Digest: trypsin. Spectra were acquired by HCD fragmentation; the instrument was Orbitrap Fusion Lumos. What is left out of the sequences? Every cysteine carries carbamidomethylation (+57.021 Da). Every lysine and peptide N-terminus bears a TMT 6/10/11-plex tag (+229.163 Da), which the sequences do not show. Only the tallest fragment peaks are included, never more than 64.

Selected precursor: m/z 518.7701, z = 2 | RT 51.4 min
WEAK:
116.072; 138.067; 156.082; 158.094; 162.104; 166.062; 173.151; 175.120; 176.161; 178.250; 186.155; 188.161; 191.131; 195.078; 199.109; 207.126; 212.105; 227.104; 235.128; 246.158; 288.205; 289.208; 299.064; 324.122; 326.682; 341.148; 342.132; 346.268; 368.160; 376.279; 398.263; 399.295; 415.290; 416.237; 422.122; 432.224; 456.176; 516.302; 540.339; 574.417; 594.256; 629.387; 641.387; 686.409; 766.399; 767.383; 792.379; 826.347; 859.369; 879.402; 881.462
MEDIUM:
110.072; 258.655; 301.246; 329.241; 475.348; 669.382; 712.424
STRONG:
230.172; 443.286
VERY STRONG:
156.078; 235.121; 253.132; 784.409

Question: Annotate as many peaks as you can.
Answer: 156.08 y1; 253.13 y2; 368.16 y3; 594.26 y5; 329.24 b1; 443.29 b2; 540.34 b3; 669.38 b4; 784.41 b5; 881.46 b6; 138.07 y1-H2O; 235.12 y2-H2O; 766.40 b5-H2O; 767.38 b5-NH3; 301.25 a1; 415.29 a2; 641.39 a4; 199.11 int(PE-CO); 212.11 int(NP); 227.10 int(PE); 324.12 int(PED-H2O); 341.15 int(NPE); 342.13 int(PED); 456.18 int(NPED); 110.07 imm. H; 230.17 tag ion

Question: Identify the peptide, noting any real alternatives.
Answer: VNPEDPH
Probability correct: 98%

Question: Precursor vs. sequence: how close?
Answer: Against the calculated m/z of 518.7667, the error is +6.6 ppm.